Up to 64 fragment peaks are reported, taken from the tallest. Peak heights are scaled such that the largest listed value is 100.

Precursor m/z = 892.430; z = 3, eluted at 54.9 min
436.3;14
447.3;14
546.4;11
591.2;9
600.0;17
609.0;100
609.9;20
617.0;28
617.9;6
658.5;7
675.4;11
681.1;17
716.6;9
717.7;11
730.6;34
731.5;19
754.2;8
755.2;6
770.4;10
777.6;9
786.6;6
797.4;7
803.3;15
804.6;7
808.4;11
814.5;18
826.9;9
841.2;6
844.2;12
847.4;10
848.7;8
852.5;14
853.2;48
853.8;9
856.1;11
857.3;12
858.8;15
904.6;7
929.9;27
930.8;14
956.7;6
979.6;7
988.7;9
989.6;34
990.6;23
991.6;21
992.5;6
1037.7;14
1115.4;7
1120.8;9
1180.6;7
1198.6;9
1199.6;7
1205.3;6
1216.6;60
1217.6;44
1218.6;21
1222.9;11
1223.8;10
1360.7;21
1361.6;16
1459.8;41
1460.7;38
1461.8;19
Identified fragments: 447.3: y5 | 546.4: y6 | 675.4: y7 | 904.6: y9 | 1216.6: y12 | 609.0: y12²⁺ | 658.5: y13²⁺ | 844.2: y15²⁺ | 1120.8: y20²⁺ | 436.3: b5 | 989.6: b10 | 617.0: b11²⁺ | 1360.7: b12 | 681.1: b12²⁺ | 1459.8: b13 | 730.6: b13²⁺ | 1222.9: b23²⁺ | 1198.6: y12-H2O | 990.6: b10+i | 1199.6: y12-H2O+i | 1217.6: y12+i | 1361.6: b12+i | 1460.7: b13+i
Sequences that fit:
  PGLPAPDELVY(+79.97)QVPQSTQEVSGAGR, probability 90%
Theoretical neutral mass: 2674.2640 Da; Share of listed intensity explained: 53%; Bond coverage: 10 of 24; Protein's organism: Homo sapiens; Neutral mass: 2674.268 Da

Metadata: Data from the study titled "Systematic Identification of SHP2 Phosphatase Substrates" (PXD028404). Derived from Homo sapiens. The study identifies direct substrates of the tyrosine phosphatase SHP2 (PTPN11) by combining three phosphoproteomic experiments in SHP2-knockout HEK293 cells re-expressing wild-type or substrate-trapping (C459S/D425A) SHP2 after EGF stimulation. The experiments are pull-down of the trapping mutant complex, global phosphotyrosine profiling, and an in vitro dephosphorylation assay of vanadate-released trapped substrates. DOK1 pull-downs were used for validation. The sample: strain: HEK293 SHP2 knockout; material: cells; genotype: wild-type SHP2; treatment: EGF; extract: global, PT66 phosphotyrosine antibody and PolyMAC enrichment. Protease: trypsin. The peptide ions were fragmented by CID; the mass spectrometer was LTQ Orbitrap Velos. Fragment masses are of low resolution, good to about 0.5 m/z.